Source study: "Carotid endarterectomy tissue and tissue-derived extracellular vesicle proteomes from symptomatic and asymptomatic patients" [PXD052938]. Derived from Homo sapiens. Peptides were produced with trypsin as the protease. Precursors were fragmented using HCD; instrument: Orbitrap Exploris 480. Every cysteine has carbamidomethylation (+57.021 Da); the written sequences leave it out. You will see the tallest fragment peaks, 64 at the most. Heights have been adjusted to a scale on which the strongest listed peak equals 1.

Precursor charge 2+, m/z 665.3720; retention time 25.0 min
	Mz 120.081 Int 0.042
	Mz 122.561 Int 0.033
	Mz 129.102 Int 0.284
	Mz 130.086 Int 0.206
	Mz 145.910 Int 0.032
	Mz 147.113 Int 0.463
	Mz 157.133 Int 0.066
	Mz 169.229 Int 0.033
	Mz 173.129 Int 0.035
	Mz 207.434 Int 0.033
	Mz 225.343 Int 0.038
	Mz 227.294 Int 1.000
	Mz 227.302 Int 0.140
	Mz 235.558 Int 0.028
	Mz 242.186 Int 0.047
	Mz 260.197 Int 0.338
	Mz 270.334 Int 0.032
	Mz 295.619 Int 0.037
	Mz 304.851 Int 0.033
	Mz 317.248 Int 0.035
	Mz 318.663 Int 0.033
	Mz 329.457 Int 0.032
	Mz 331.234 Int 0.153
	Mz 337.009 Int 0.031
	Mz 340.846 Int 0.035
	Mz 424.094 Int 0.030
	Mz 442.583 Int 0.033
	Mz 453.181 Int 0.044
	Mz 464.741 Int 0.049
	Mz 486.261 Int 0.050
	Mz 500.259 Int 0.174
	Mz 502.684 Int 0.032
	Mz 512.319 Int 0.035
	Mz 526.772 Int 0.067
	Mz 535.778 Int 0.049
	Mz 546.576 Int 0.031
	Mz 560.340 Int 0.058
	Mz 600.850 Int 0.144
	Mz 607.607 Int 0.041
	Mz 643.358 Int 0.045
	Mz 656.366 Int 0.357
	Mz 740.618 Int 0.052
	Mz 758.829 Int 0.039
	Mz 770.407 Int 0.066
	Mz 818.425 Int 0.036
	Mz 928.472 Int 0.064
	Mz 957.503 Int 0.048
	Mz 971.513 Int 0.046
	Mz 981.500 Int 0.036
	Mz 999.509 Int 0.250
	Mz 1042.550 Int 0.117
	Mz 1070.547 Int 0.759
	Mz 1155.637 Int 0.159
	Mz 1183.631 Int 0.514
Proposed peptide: ELLREETGAALK
Estimated confidence: almost certain
PTMs: none; Calculated monoisotopic mass: 1328.7300 Da; Error: -0.4 ppm; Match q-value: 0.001; Organism: Homo sapiens; Precursor neutral mass: 1328.729 Da
Peak labels: 1070.547 b10+, 1183.631 b11+, 147.113 y1+, 656.366 p-H2O++, 260.197 y2+, 129.102 y1-H2O+, 999.509 b9+, 130.086 y1-NH3+, 500.259 b9++, 1155.637 a11+, 331.234 y3+, 600.850 y11++, 1042.550 a10+, 526.772 b10-H2O++, 770.407 b6+, 928.472 b8+, 560.340 y6+, 464.741 b8++, 535.778 b10++, 957.503 y9-NH3+, 242.186 y2-H2O+, 971.513 a9+, 981.500 b9-H2O+, 818.425 y8+, 512.319 b4+